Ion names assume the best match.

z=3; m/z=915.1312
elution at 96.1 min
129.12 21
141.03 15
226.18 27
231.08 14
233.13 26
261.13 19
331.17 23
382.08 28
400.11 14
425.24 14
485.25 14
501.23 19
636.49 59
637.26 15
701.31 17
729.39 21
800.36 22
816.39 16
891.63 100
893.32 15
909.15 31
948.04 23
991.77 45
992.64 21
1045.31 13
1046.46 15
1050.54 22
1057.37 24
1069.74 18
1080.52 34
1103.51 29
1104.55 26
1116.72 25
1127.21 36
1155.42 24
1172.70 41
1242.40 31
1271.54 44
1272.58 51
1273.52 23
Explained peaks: no ion series assigned
Interpretation: no peptide assigned

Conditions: Protein cleavage by trypsin. Fragment spectra were generated by HCD and measured on Orbitrap Fusion. MS2 resolution: low (0.5 m/z tolerance).